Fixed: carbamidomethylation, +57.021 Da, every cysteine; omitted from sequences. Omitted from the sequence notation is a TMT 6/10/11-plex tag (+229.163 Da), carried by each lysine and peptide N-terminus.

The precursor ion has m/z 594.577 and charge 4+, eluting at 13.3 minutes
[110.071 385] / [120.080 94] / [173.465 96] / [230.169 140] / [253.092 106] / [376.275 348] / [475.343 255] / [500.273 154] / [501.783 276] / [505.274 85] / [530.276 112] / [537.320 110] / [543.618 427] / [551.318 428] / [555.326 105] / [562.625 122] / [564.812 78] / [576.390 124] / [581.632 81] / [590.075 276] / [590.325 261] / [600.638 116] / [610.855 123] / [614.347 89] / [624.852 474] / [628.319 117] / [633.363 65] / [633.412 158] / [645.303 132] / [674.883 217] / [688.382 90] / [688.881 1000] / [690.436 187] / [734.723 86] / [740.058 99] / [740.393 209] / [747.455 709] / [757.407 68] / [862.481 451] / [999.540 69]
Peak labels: 376.275 [y1], 475.343 [y2], 576.390 [y3], 633.412 [y4], 690.436 [y5], 747.455 [y6], 862.481 [y7], 999.540 [y8], 500.273 [y8^2], 530.276 [b3], 645.303 [b4], 501.783 [b5^2], 551.318 [b6^2], 624.852 [b7^2], 688.881 [b8^2], 757.407 [b9^2], 505.274 [b9^3], 543.618 [b10^3], 562.625 [b11^3], 581.632 [b12^3], 600.638 [b13^3], 590.075 [precursor-H2O^4], 590.325 [precursor-NH3^4], 253.092 [int. HN[Deamidated]], 110.071 [imm H], 120.080 [imm F], 230.169 [cleaved tag]
ID: NADDKVFQHN[Deamidated]GGGTVK
Conf.: confident
Molecular formula: C95[13C]12H170N25[15N]3O32; Monoisotopic mass: 2374.2850 Da; Explained intensity: 83%; Cleavages seen: 13 of 15; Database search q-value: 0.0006; Protein match: Pectate lyase (CTHT_0049540, G0SBA7); Residues whose order the peaks leave open: N1-D3

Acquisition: Organism of origin: Thermochaetoides thermophila. The sample: strain: CGMCC 3.17990; material: mycelium; medium: CCM medium; time: 3 days growth; temperature: 30, 50 and 55 °C mixed in one TMT set; fraction: 14. The digest was prepared with trypsin. Setup: Q Exactive Plus, HCD.